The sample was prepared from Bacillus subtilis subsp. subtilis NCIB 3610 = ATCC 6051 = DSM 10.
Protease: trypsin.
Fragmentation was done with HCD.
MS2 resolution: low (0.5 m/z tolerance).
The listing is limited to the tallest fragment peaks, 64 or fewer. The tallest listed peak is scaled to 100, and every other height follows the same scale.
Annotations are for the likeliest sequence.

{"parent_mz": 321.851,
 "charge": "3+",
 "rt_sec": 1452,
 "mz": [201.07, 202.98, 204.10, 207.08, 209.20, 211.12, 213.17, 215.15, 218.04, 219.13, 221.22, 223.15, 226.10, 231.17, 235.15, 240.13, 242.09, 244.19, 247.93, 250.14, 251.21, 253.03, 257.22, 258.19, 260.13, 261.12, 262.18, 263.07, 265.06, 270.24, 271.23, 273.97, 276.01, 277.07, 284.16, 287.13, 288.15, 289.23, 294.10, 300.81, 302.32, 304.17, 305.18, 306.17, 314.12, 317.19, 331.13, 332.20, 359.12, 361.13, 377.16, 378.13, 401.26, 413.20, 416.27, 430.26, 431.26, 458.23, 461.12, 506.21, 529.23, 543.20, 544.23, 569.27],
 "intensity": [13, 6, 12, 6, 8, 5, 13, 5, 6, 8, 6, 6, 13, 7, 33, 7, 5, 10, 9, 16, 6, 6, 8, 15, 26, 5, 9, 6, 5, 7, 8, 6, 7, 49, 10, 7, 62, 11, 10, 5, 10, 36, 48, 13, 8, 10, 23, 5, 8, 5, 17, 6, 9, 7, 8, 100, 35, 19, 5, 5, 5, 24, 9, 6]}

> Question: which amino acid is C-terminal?
R (arginine).

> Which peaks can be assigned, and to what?
ion	m/z
y2	288.15
b2	235.15
y4	458.23
b4	377.16
y3 2+	201.07
y5 2+	294.10
y3	401.26
b4-H2O	359.12
b4 isotope	378.13
a2	207.08
b5	506.21

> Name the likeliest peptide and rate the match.
1. HPAAEGLLR, 99%

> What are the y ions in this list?
y2, y3, y4 and y5.

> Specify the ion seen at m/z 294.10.
m/z 294.10 is due to y5 2+, that is, the last 5 residues (EGLLR), charge 2+.

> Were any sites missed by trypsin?
Missed cleavages: none.